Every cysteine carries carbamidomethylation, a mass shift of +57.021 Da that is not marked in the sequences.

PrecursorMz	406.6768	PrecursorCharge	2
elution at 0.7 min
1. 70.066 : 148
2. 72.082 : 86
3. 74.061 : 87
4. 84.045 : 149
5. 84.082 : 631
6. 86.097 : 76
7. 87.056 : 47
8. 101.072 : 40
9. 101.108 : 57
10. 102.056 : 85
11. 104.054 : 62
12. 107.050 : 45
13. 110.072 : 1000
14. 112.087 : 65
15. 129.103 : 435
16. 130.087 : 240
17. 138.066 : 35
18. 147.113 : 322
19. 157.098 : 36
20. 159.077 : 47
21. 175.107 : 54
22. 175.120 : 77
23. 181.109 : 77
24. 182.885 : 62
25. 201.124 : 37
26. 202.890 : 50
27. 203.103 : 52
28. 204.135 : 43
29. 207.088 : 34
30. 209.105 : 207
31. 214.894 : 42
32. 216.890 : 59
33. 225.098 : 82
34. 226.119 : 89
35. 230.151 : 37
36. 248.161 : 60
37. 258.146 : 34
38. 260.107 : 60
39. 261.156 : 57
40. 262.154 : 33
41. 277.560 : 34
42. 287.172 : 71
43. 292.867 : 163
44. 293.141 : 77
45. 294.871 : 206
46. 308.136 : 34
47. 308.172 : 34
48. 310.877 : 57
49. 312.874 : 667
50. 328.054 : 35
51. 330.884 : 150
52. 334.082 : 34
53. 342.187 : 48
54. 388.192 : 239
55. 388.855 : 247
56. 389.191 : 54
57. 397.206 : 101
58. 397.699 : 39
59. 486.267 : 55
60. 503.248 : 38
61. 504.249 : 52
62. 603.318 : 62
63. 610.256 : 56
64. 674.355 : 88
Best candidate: TTSCDTK 80%
Neutral mass: 811.339 Da
Peak identities: a1 (74.061), imm. K-NH3 (84.082), imm. K (101.108), y1-H2O (129.103), y1-NH3 (130.087), y1 (147.113), a2 (175.107), b2 (203.103), y2-H2O (230.151), y2 (248.161), y5 (610.256)

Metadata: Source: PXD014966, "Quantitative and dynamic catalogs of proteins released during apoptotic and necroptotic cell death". The biological source of the sample is Homo sapiens. Protein digestion was performed with trypsin. Fragmentation technique: HCD.